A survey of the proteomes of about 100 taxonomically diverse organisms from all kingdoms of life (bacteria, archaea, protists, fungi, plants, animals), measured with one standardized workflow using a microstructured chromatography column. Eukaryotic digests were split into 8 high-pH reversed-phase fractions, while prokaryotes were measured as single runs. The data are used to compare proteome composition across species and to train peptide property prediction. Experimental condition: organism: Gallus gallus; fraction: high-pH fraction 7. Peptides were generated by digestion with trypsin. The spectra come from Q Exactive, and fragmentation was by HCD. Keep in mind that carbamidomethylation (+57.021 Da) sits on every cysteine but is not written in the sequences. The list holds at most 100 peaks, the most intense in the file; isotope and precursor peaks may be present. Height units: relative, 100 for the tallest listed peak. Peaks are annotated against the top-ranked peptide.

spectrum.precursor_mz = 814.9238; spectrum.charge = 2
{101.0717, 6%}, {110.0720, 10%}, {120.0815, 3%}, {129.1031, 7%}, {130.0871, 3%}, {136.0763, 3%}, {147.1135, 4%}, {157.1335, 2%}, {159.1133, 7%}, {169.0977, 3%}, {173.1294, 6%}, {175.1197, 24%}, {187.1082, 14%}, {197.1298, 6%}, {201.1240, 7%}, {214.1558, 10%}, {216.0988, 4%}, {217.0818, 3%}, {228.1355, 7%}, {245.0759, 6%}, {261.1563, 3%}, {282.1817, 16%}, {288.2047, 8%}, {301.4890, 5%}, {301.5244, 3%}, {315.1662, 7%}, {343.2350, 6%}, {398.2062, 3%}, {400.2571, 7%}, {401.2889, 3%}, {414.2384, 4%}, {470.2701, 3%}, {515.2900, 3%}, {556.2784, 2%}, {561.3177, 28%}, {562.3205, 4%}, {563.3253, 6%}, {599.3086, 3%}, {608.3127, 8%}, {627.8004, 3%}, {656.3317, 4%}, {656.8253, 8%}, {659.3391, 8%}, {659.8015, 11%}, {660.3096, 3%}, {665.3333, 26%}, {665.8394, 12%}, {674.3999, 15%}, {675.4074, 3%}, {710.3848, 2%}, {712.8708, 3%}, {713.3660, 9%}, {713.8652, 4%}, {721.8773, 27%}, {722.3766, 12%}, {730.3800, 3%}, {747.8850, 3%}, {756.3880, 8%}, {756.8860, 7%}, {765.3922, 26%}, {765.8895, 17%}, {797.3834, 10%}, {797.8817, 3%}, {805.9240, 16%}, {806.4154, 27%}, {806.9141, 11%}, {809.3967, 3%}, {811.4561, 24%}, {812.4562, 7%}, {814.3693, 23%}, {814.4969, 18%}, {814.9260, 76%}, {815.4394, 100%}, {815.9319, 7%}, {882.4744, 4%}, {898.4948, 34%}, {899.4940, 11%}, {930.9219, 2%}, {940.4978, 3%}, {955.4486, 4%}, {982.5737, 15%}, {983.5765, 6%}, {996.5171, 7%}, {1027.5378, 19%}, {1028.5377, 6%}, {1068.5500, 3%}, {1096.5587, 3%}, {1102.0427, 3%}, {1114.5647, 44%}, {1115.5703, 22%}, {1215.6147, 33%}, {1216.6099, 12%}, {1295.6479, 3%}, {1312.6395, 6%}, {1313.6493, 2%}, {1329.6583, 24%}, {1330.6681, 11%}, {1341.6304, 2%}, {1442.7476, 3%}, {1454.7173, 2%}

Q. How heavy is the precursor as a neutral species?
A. The value is 1627.833 Da, the product of (m/z − 1.00728) and 2.

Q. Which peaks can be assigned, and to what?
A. y1 = 175.1197, y2 = 288.2047, y3 = 401.2889, y4 = 561.3177, y5 = 674.3999, y6 = 811.4561, y7 = 898.4948, y8 = 1027.5378, y9 = 1114.5647, y10 = 1215.6147, y10++ = 608.3127, y11 = 1329.6583, y11++ = 665.3333, y12 = 1442.7476, y12++ = 721.8773, y13++ = 765.3922, b2 = 187.1082, b4 = 414.2384, b5 = 515.2900, b9 = 955.4486, b10 = 1068.5500, b12 = 1341.6304, b13 = 1454.7173, y9-H2O = 1096.5587, y10-H2O++ = 599.3086, y11-NH3 = 1312.6395, y11-H2O++ = 656.3317, y11-NH3++ = 656.8253, y12-H2O++ = 712.8708, y12-NH3++ = 713.3660, y13-H2O++ = 756.3880, b2-H2O = 169.0977, b3-H2O = 282.1817, a2 = 159.1133, a12 = 1313.6493, parent-H2O++ = 805.9240, parent-NH3++ = 806.4154, parent++ = 814.9260, int(SL-CO) = 173.1294, int(SL) = 201.1240, int(NT) = 216.0988, int(SE) = 217.0818, int(LN) = 228.1355, int(SLN) = 315.1662, Imm-H = 110.0720, y4 iso1 = 562.3205, y11++ iso1 = 665.8394, y5 iso1 = 675.4074, y12-NH3++ iso1 = 713.8652, y12++ iso1 = 722.3766, y13-H2O++ iso1 = 756.8860, y13++ iso1 = 765.8895, parent-NH3++ iso1 = 806.9141, y6 iso1 = 812.4562, y7 iso1 = 899.4940, y8 iso1 = 1028.5377, y9 iso1 = 1115.5703, y10 iso1 = 1216.6099, y11 iso1 = 1330.6681

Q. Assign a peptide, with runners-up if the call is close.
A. VSLNTSESHICLIR
Reliability: 0.99
Also possible: -

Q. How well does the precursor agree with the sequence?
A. The theoretical value, m/z 814.9249, yields a relative error of -1.3 ppm.